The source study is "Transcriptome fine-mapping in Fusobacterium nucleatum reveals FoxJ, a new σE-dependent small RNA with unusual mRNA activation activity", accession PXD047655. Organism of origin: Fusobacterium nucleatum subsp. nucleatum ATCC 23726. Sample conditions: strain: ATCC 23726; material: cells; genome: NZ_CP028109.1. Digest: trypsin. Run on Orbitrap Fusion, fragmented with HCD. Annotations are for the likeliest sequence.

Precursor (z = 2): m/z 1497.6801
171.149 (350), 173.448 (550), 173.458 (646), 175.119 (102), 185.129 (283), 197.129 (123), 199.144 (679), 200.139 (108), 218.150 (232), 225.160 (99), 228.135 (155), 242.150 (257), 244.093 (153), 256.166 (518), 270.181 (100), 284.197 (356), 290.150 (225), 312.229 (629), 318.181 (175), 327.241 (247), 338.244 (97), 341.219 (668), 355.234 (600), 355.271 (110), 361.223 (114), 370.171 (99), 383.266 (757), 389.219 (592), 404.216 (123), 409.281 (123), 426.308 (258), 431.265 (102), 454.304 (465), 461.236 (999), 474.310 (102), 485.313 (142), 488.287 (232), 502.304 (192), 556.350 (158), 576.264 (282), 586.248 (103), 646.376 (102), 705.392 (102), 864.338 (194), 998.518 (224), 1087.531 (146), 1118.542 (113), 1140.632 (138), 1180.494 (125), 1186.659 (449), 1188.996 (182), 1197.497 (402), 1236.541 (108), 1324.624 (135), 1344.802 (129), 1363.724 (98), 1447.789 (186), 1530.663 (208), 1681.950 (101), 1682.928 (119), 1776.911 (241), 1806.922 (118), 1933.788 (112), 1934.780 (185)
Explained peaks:
218.15 → y2+
404.22 → y4+
461.24 → y5+
576.26 → y6+
1530.66 → y13+
1197.50 → y21++
199.14 → b2+
312.23 → b3+
383.27 → b4+
454.30 → b5+
200.14 → y2-H2O+
1189.00 → y21-NH3++
171.15 → a2+
355.27 → a4+
426.31 → a5+
244.09 → int. GGE
256.17 → int. IAA
284.20 → int. VIA
290.15 → int. AAF
355.23 → int. VIAA
370.17 → int. PGTN
586.25 → int. PGTNSE
Leading candidate: VVIAAFPGTNSEYDMYNRFNEN(deam)GGEAK
Estimated probability: 90%
Chemical formula: C131H192N34O45S
Precursor mass error: -1.5 ppm
Share of listed intensity explained: 48%
Bonds covered: 10 of 26
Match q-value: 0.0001
Taxon: Fusobacterium nucleatum
Order taken from the database: P7-D14, M15-E21, G24-E25, A26-K27